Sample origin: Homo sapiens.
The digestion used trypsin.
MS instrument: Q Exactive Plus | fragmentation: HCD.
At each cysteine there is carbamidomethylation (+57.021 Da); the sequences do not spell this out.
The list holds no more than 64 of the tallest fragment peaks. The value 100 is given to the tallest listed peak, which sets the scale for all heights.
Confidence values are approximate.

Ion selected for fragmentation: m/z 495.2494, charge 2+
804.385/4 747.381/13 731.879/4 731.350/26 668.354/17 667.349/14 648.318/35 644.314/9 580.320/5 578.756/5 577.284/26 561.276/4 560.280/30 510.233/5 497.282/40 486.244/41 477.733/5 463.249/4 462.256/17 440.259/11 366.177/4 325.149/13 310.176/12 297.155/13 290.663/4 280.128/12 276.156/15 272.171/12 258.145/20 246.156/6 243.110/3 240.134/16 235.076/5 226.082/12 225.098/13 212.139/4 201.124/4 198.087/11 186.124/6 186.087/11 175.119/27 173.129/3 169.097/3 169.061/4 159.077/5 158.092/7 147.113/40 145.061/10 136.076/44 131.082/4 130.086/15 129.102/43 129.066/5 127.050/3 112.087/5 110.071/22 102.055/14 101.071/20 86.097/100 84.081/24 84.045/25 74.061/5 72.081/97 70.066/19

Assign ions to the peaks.
147.11: y1 +K | 276.16: y2 +E | 462.26: y4 +SV | 577.28: y5 +D | 648.32: y6 +A | 747.38: y7 +V | 243.11: b2 +QN | 129.10: y1-18 | 130.09: y1-17 | 258.15: y2-18 | 225.10: b2-18 | 226.08: b2-17 | 325.15: b3-17 | 510.23: b5-18 | 101.07: a1 | 486.24: precursor-18^2 | 72.08: immonium V | 84.05: immonium E-18 | 84.08: immonium K-17 | 102.06: immonium E

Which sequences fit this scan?
1. QNVADSVEK, 0.99

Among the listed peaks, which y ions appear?
y1, y2, y4, y5, y6 and y7.